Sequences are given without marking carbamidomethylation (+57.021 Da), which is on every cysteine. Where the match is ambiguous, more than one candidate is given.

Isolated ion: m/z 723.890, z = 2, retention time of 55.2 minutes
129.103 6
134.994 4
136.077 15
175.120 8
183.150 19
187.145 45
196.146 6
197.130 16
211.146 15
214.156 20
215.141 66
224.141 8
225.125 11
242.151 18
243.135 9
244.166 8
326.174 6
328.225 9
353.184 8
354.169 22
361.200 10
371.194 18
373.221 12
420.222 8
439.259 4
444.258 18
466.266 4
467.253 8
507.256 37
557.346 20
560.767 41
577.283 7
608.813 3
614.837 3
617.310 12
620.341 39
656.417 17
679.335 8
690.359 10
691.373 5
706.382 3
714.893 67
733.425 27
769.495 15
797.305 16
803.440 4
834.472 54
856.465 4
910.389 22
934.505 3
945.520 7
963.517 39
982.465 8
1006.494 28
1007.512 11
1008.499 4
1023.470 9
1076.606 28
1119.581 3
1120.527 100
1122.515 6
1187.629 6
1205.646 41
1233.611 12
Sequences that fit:
  QLELETLLSSASR | high
Modified residues: none | Bonds covered: 9 of 12 | Protein's organism: Homo sapiens | Order taken from the database: Q1-L2, S10-S12
Marked peaks:
- 175.120: y1
- 187.145: internal TL-28
- 197.130: internal TL-18
- 214.156: a2
- 215.141: internal TL
- 224.141: b2-18
- 225.125: b2-17
- 242.151: b2
- 243.135: internal LE
- 328.225: internal TLL
- 353.184: b3-18
- 354.169: b3-17
- 371.194: b3
- 420.222: y4
- 466.266: b4-18
- 467.253: b4-17
- 507.256: y5
- 620.341: y6
- 714.893: precursor-18^2+
- 733.425: y7
- 834.472: y8
- 963.517: y9
- 1076.606: y10
- 1187.629: y11-18
- 1205.646: y11

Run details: Sampled organism(s): Homo sapiens. How were the ions fragmented? By HCD.